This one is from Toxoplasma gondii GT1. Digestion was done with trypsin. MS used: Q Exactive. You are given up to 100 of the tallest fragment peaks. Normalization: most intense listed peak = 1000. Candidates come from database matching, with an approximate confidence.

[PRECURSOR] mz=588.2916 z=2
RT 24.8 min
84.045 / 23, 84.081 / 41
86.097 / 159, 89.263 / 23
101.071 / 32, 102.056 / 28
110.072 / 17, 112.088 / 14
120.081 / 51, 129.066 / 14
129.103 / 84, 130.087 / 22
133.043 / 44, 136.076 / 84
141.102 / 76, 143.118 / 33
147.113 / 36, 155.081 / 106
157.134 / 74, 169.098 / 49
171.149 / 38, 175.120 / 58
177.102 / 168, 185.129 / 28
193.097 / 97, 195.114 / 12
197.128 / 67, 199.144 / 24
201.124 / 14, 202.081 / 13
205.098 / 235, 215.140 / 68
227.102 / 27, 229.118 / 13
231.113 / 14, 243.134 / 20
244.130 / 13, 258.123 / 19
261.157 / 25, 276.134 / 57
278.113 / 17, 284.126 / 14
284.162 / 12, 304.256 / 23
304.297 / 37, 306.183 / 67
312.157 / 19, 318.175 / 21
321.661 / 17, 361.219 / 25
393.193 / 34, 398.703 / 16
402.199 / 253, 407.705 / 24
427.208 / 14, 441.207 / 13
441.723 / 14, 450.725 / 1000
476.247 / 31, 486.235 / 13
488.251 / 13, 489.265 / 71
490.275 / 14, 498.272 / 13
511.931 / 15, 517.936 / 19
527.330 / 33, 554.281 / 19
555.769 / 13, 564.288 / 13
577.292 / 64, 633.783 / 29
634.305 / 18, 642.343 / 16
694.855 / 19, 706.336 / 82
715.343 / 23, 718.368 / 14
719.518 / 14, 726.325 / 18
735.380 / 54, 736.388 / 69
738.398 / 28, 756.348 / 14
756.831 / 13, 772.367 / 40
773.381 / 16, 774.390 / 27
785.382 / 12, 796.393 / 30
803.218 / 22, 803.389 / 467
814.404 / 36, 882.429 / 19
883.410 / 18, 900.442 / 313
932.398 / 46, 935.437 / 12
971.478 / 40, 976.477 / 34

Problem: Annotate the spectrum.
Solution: 175.120 y1 +R | 476.247 y4 +TAE | 577.292 y5 +T | 706.336 y6 +E | 803.389 y7 +P | 402.199 y7++ | 900.442 y8 +P | 450.725 y8++ | 971.478 y9 +A | 205.098 b2 +GF | 276.134 b3 +A | 785.382 y7-H2O | 393.193 y7-H2O++ | 882.429 y8-H2O | 883.410 y8-NH3 | 441.723 y8-H2O++ | 258.123 b3-H2O | 177.102 a2 | 141.102 int. AP-CO | 169.098 int. AP | 195.114 int. PP | 227.102 int. PE | 84.045 E-H2O immonium | 102.056 E immonium | 112.088 R-NH3 immonium | 120.081 F immonium

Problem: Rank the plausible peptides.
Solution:
1. GFAPPETTAER: 99%